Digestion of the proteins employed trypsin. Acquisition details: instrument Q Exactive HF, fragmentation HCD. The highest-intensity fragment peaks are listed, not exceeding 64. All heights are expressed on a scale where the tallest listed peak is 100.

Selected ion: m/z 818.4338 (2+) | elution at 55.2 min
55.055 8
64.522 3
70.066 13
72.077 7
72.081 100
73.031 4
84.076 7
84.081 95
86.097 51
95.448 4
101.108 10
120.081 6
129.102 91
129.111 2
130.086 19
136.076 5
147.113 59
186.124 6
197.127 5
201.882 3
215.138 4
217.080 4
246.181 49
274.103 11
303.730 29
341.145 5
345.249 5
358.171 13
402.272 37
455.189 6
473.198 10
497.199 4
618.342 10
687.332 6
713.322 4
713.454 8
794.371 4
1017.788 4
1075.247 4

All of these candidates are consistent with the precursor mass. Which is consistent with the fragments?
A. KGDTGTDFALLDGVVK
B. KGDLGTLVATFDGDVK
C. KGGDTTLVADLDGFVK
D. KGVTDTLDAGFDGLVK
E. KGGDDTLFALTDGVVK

Answer E: KGGDDTLFALTDGVVK.

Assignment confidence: 0.99
Fragment assignments:
72.081 → immonium V
84.081 → immonium K-NH3
129.102 → y1-H2O
147.113 → y1
86.097 → immonium L/I
246.181 → y2
402.272 → y4
130.086 → y1-NH3
358.171 → b4
274.103 → internal TDG
473.198 → b5
101.108 → a1
618.342 → y6
186.124 → b2
455.189 → b5-H2O
687.332 → b7
120.081 → immonium F
345.249 → y3
197.127 → internal TL-H2O
341.145 → b4-NH3
217.080 → internal DT
215.138 → internal TL